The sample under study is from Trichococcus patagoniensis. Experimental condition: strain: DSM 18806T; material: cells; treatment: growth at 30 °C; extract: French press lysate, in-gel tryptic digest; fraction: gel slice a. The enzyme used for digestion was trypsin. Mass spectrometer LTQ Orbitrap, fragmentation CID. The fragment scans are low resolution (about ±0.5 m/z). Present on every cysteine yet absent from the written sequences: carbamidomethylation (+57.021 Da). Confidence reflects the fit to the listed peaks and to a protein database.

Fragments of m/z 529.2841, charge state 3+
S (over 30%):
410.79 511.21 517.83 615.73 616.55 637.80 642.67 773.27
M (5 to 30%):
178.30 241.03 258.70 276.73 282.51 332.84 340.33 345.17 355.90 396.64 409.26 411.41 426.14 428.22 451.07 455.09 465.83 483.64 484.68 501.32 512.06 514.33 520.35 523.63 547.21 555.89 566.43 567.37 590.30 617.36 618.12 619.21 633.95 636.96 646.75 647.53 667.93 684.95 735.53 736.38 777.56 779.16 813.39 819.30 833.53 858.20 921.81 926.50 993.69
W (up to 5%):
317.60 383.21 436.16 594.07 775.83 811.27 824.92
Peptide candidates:
#1 QNLPVLEGTKEMAR | high
Mods: none; Precursor error: +0.7 ppm; Explained intensity: 26%; Cleavages seen: 5 of 13
Interpreted peaks:
m/z 317.60: y5++
m/z 396.64: y7++
m/z 410.79: y11+++
m/z 426.14: b8++
m/z 436.16: b4-NH3
m/z 517.83: y9++
m/z 523.63: p-H2O+++
m/z 615.73: y11++
m/z 735.53: y6
m/z 833.53: b8-H2O